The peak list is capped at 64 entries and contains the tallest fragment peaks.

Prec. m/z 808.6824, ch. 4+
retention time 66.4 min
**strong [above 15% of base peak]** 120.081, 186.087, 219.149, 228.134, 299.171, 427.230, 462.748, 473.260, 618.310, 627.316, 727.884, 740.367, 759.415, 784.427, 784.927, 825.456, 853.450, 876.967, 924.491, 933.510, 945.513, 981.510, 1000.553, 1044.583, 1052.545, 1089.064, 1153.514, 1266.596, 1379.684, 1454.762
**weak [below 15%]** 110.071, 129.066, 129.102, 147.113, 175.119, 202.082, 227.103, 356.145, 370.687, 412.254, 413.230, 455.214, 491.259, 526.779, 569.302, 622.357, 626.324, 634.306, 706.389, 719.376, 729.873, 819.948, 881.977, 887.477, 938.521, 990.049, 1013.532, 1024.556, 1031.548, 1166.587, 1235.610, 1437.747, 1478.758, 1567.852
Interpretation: DRPSIGNLAGANSLLNALPEEVIQHTFNLK
How sure: 0.99
PTMs: none
Calculated mass: 3230.7048 Da
Explained intensity: 71%
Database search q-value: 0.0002
Species: Glycine max
Measured neutral mass: 3230.700 Da
Fragment annotation: 110.071 is immonium H; 120.081 is immonium F; 129.066 is int(AG); 129.102 is y1-H2O; 147.113 is y1; 186.087 is int(AN); 202.082 is int(NS); 227.103 is int(PE); 228.134 is int(NL); 299.171 is int(NLA); 356.145 is int(PEE); 370.687 is b7++; 412.254 is int(LLNA); 427.230 is b8++; 455.214 is int(PEEV); 462.748 is b9++; 491.259 is b10++; 526.779 is b11++; 569.302 is b5; 618.310 is b13-H2O++; 622.357 is y5; 626.324 is b6; 627.316 is b13++; 719.376 is y12-NH3++; 727.884 is y12++; 740.367 is b7; 759.415 is y6; 784.427 is y13++; 784.927 is y13++ 13C; 819.948 is y14++; 825.456 is a8; 853.450 is b8; 876.967 is y15++; 887.477 is y7; 924.491 is b9; 933.510 is y16++; 981.510 is b10; 990.049 is y17++; 1000.553 is y8; 1024.556 is y18-H2O++; 1052.545 is b11; 1166.587 is b12; 1235.610 is b13-H2O; 1437.747 is y12-NH3; 1454.762 is y12; 1567.852 is y13

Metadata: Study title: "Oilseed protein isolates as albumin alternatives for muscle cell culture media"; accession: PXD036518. The study tests bulk oilseed protein isolates from rapeseed, cottonseed and soybean as cheap replacements for recombinant albumin in serum-free media for bovine muscle stem cells. The isolates were characterized by shotgun proteomics to relate their protein composition to their function in culture. Sample conditions: organism: Glycine max; material: soybean protein isolate; extract: alkaline extraction, acid precipitation, soluble at pH 7.2, ultrafiltration 3 kDa. The enzyme used for digestion was trypsin. Spectra were recorded on Orbitrap Exploris 480 using HCD fragmentation.